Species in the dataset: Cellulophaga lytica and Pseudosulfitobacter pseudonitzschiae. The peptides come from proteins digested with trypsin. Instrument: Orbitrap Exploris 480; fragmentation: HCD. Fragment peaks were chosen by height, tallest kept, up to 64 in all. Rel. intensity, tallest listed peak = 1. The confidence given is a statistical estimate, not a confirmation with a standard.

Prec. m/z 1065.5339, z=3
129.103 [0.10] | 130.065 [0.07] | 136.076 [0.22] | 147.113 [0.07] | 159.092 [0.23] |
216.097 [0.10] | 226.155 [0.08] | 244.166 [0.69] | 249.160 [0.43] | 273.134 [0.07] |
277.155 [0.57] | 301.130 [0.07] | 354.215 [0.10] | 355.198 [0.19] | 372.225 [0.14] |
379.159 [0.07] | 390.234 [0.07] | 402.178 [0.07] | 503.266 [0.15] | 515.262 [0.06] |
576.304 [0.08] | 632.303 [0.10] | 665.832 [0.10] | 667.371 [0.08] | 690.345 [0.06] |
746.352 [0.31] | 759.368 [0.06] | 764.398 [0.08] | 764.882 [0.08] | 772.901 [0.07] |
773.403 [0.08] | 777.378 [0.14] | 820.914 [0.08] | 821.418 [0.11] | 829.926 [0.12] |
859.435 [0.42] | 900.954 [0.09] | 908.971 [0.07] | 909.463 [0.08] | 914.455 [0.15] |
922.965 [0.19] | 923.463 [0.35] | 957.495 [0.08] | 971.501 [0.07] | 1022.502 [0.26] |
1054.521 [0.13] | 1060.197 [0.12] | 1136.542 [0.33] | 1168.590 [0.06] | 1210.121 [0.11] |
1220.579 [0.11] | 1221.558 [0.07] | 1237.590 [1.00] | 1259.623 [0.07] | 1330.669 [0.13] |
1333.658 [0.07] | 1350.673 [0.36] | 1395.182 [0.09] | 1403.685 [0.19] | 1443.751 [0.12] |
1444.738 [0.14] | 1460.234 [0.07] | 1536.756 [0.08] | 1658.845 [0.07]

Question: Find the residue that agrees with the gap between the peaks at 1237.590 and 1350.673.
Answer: The gap comes to 113.083. The residue that fits is leucine or isoleucine (L/I), residue mass 113.084.

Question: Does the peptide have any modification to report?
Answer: The answer is no.

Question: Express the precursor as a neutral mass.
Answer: 3193.580 Da, where the mass equals 3 times (m/z − 1.00728).

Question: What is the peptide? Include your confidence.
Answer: YLIGENSPEKQALTNWITNYLNEMQPK, 99%

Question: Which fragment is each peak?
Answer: 129.103 is y(1)-H2O; 136.076 is Y immonium; 147.113 is y(1); 159.092 is W immonium; 216.097 is internal-TN; 226.155 is y(2)-H2O; 244.166 is y(2); 249.160 is a(2); 273.134 is internal-NW-CO; 277.155 is b(2); 301.130 is internal-NW; 354.215 is y(3)-H2O; 355.198 is y(3)-NH3; 372.225 is y(3); 379.159 is internal-TNY; 402.178 is internal-TNW; 503.266 is y(4); 515.262 is internal-LTNW; 576.304 is b(5); 632.303 is y(5); 665.832 is b(12)²⁺; 690.345 is b(6); 746.352 is y(6); 759.368 is b(7)-H2O; 772.901 is b(14)²⁺; 773.403 is b(14)²⁺ isotope; 777.378 is b(7); 820.914 is b(15)-H2O²⁺; 821.418 is b(15)-NH3²⁺; 829.926 is b(15)²⁺; 859.435 is y(7); 914.455 is b(16)-NH3²⁺; 922.965 is b(16)²⁺; 923.463 is b(16)²⁺ isotope; 1022.502 is y(8); 1136.542 is y(9); 1168.590 is b(20)²⁺; 1237.590 is y(10); 1259.623 is b(11); 1330.669 is b(12); 1333.658 is y(11)-NH3; 1350.673 is y(11); 1403.685 is b(24)-NH3²⁺; 1443.751 is b(13); 1536.756 is y(12); 1658.845 is b(15)

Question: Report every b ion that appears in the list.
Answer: b2, b5, b6, b7, b11, b12, b13, b14, b15, b16 and b20.

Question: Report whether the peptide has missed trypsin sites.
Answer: Cleavage was missed after K10, for a total of 1.

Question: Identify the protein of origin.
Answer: 3-methyl-2-oxobutanoate dehydrogenase (2-methylpropanoyl-transferring) (Celly_2779, F0RB19, Cellulophaga lytica), residues 413 to 439.

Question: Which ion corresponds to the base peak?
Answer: The identity of the m/z 1237.590 peak is y(10): the last 10 residues (TNYLNEMQPK), charge 1+.